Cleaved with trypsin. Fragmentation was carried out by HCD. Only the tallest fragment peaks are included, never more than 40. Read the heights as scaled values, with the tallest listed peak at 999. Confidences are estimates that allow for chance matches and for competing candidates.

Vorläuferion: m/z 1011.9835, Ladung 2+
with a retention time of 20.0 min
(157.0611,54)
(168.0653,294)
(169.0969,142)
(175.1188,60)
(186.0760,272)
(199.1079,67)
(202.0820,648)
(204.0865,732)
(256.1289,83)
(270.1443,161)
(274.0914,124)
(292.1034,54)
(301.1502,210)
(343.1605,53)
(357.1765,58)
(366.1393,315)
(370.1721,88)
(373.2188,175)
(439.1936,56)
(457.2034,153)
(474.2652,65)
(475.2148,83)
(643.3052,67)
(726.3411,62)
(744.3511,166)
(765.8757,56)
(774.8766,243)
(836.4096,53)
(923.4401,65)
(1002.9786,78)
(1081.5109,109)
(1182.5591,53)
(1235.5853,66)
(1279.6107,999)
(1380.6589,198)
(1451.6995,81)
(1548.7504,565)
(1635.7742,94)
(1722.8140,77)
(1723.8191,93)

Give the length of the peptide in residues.
21 amino acid residues.

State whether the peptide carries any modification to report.
No, nothing to report.

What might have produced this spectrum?
SNVSSPATPTASSSSSTTPTR
Confidence: very high, 99%

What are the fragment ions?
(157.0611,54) n/a
(168.0653,294) n/a
(169.0969,142) int(PA)
(175.1188,60) y1
(186.0760,272) n/a
(199.1079,67) int(TP)
(202.0820,648) b2
(204.0865,732) n/a
(256.1289,83) int(SPA)
(270.1443,161) int(PAT)
(274.0914,124) n/a
(292.1034,54) n/a
(301.1502,210) b3
(343.1605,53) int(SSPA)
(357.1765,58) int(SPAT)
(366.1393,315) n/a
(370.1721,88) b4-H2O
(373.2188,175) y3
(439.1936,56) n/a
(457.2034,153) b5-H2O
(474.2652,65) y4
(475.2148,83) b5
(643.3052,67) b7
(726.3411,62) n/a
(744.3511,166) b8
(765.8757,56) y16-H2O++
(774.8766,243) y16++
(836.4096,53) y8
(923.4401,65) y9
(1002.9786,78) p-H2O++
(1081.5109,109) y11
(1182.5591,53) y12
(1235.5853,66) n/a
(1279.6107,999) y13
(1380.6589,198) y14
(1451.6995,81) y15
(1548.7504,565) y16
(1635.7742,94) y17
(1722.8140,77) y18
(1723.8191,93) y18 isotope

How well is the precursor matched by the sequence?
Error +1.1 ppm vs. calculated m/z 1011.9824.